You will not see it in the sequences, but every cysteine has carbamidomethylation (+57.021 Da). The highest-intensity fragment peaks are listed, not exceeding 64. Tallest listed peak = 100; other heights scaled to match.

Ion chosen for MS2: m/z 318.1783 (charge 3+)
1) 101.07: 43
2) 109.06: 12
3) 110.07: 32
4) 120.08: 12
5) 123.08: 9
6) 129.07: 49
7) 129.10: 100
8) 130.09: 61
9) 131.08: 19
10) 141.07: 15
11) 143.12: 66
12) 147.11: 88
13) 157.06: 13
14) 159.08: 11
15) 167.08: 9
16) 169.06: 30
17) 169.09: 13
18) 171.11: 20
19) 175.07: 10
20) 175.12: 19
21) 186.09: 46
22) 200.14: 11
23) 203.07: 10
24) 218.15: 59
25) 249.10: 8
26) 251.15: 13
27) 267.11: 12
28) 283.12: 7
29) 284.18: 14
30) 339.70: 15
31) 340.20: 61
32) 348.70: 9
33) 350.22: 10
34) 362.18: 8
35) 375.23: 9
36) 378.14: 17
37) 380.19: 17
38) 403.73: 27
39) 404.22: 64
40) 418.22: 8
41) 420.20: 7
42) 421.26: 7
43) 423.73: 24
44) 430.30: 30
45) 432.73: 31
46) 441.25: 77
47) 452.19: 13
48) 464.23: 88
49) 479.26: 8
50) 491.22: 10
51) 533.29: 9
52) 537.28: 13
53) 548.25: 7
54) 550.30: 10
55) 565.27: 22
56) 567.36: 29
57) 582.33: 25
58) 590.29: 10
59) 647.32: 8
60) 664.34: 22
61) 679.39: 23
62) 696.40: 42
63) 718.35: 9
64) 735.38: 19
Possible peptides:
1) AGQEHLVAK - 99%
Formula: C41H69N13O13; Precursor error: -0.7 ppm; Intensity explained: 65%; Bond coverage: 7 of 8; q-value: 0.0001; Observed mass: 951.513 Da; Order taken from the database: L6-V7
Peak assignments: y1 at 147.11 | y2 at 218.15 | y4 at 430.30 | y5 at 567.36 | y5^2 at 284.18 | y6 at 696.40 | y6^2 at 348.70 | y8^2 at 441.25 | b2 at 129.07 | b7 at 735.38 | y1-18 at 129.10 | y1-17 at 130.09 | y2-18 at 200.14 | y6-18^2 at 339.70 | y7-18^2 at 403.73 | y7-17^2 at 404.22 | y8-17^2 at 432.73 | b7-17 at 718.35 | a2 at 101.07 | internal VA-28 at 143.12 | internal VA at 171.11 | internal GQ at 186.09 | internal EH-18 at 249.10 | internal HL at 251.15 | internal EH at 267.11 | internal HLV at 350.22 | internal EHL-18 at 362.18 | internal EHL at 380.19 | internal HLVA at 421.26 | internal GQEH at 452.19 | internal EHLV at 479.26 | imm H at 110.07

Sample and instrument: Protease used: trypsin. Acquired on Orbitrap Exploris 480 with HCD.